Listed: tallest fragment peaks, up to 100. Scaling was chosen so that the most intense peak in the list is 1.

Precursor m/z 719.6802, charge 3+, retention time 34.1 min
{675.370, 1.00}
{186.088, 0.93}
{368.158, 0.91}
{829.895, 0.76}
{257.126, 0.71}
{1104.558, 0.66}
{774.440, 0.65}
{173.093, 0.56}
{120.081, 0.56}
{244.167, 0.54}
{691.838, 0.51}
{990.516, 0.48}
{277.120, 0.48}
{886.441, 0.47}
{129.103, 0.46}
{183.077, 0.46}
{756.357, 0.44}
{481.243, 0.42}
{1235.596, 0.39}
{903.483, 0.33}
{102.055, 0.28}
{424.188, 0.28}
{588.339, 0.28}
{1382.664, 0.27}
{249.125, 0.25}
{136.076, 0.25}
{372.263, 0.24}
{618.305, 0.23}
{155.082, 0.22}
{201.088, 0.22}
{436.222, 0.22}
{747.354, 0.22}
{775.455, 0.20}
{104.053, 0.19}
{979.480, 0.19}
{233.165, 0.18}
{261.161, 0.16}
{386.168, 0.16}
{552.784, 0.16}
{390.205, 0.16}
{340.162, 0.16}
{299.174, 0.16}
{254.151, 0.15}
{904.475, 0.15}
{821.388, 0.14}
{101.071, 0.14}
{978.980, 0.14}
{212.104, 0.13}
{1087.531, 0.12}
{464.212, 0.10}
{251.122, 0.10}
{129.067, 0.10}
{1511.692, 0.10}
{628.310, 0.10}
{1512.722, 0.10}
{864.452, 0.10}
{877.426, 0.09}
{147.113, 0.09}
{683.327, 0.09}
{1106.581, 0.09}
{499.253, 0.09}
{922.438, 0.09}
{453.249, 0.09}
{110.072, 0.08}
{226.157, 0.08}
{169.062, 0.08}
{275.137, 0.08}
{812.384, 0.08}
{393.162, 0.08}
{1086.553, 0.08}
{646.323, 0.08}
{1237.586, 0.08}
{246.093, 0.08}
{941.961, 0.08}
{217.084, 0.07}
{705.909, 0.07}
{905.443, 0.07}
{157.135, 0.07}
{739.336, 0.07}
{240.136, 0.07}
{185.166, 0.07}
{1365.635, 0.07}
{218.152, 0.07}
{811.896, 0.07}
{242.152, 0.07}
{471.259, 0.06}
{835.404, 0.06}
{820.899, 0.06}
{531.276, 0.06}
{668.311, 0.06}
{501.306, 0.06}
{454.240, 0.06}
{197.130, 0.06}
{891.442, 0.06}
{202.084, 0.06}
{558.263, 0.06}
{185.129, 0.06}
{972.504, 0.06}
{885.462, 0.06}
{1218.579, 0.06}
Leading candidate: EAGQLFEFMNSEVSSEKPK
Estimated probability: 0.99
Other possibilities: none
PTMs: none | Formula: C94H145N23O33S | Theoretical neutral mass: 2156.0096 Da | Error: +4.3 ppm | Measured neutral mass: 2156.019 Da | Order taken from the database: E1-A2, G3-Q4
Annotated peaks: y1 = 147.113; y2 = 244.167; y3 = 372.263; y4 = 501.306; y5 = 588.339; y6 = 675.370; y7 = 774.440; y8 = 903.483; y9 = 990.516; y10 = 1104.558; y10²⁺ = 552.784; y11 = 1235.596; y11²⁺ = 618.305; y12 = 1382.664; y12²⁺ = 691.838; y13²⁺ = 756.357; y14²⁺ = 829.895; y15²⁺ = 886.441; y17²⁺ = 978.980; b2 = 201.088; b4 = 386.168; b5 = 499.253; b6 = 646.323; b8 = 922.438; y1-H2O = 129.103; y2-H2O = 226.157; y4-H2O²⁺ = 242.152; y9-H2O = 972.504; y10-H2O = 1086.553; y10-NH3 = 1087.531; y11-NH3 = 1218.579; y12-NH3 = 1365.635; y12-NH3²⁺ = 683.327; y13-H2O²⁺ = 747.354; y14-NH3²⁺ = 821.388; y15-H2O²⁺ = 877.426; y16-NH3²⁺ = 941.961; b2-H2O = 183.077; b4-H2O = 368.158; b5-H2O = 481.243; b6-H2O = 628.310; a1 = 102.055; a2 = 173.093; a5 = 471.259; internal-AG = 129.067; internal-GQ = 186.088; internal-NS = 202.084; internal-SE = 217.084; internal-LF-CO = 233.165; internal-MN = 246.093; internal-FE-CO = 249.125; internal-AGQ = 257.126; internal-LF = 261.161; internal-FE = 277.120; internal-GQL = 299.174; internal-LFE = 390.205; internal-FMN = 393.162; internal-FEF = 424.188; imm. Q = 101.071; imm. M = 104.053; imm. F = 120.081; y17²⁺ iso1 = 979.480

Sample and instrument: The study covers Nitratidesulfovibrio vulgaris str. Hildenborough and Methanococcus maripaludis S2. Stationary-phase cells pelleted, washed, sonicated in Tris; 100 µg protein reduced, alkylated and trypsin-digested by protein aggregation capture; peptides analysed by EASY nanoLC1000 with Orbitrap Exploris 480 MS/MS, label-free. Experimental condition: material: whole cells; medium: CCMA medium, anaerobic, 37 °C; time: stationary phase. Protease: trypsin. Precursors were fragmented using HCD; instrument: Orbitrap Exploris 480.